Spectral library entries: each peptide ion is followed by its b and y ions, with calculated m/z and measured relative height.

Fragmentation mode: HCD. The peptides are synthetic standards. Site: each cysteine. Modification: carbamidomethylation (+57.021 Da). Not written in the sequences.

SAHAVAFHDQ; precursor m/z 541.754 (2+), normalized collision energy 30
[147.076, 66] "y1",
[262.103, 17] "y2",
[296.135, 44] "b3",
[367.172, 33] "b4",
[399.162, 20] "y3",
[411.206, 12] "b8(2+)",
[462.720, 100] "y8(2+)",
[466.241, 17] "b5",
[468.720, 26] "b9(2+)",
[498.238, 6] "y9(2+)",
[537.278, 14] "b6",
[546.231, 12] "y4",
[617.268, 17] "y5",
[684.346, 18] "b7",
[716.336, 35] "y6",
[787.373, 58] "y7"

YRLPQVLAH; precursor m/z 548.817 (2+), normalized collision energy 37
[156.077, 100] "y1",
[227.114, 27] "y2",
[320.172, 7] "b2",
[329.687, 8] "b5(2+)",
[340.198, 5] "y3",
[379.221, 2] "b6(2+)",
[433.256, 6] "b3",
[439.266, 2] "y4",
[658.367, 25] "b5",
[664.378, 3] "y6",
[757.436, 25] "b6",
[777.462, 1] "y7",
[870.520, 19] "b7",
[941.557, 18] "b8"

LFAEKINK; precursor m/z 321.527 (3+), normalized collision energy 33
[147.113, 46] "y1",
[261.160, 100] "b2",
[351.713, 12] "b6(2+)",
[374.240, 58] "y3",
[425.245, 4] "y7(2+)",
[502.335, 41] "y4",
[589.334, 4] "b5",
[631.377, 31] "y5",
[702.414, 33] "y6"

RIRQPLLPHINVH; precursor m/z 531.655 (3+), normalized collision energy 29
[156.077, 100] "y1",
[213.650, 1] "b3(2+)",
[255.145, 15] "y2",
[277.680, 5] "b4(2+)",
[358.696, 5] "y6(2+)",
[369.188, 9] "y3",
[382.748, 3] "b6(2+)",
[439.290, 9] "b7(2+)",
[482.272, 5] "y4",
[487.817, 3] "b8(2+)",
[520.306, 2] "y9(2+)",
[556.346, 39] "b9(2+)",
[612.888, 16] "b10(2+)",
[619.331, 1] "y5",
[669.909, 65] "b11(2+)",
[716.384, 5] "y6",
[718.928, 4] "y12(2+)",
[719.444, 55] "b12(2+)",
[877.573, 2] "b7"

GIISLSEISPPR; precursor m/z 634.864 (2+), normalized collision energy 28
[171.113, 15] "b2",
[175.119, 4] "y1",
[272.172, 4] "y2",
[284.197, 16] "b3",
[369.224, 70] "y3",
[371.229, 18] "b4",
[449.753, 2] "y8(2+)",
[456.257, 48] "y4",
[493.269, 1] "y9(2+)",
[549.811, 9] "y10(2+)",
[569.341, 29] "y5",
[571.345, 3] "b6",
[698.383, 26] "y6",
[700.388, 7] "b7",
[785.415, 100] "y7",
[813.472, 4] "b8",
[898.499, 26] "y8",
[900.504, 5] "b9",
[985.531, 72] "y9",
[1098.615, 13] "y10"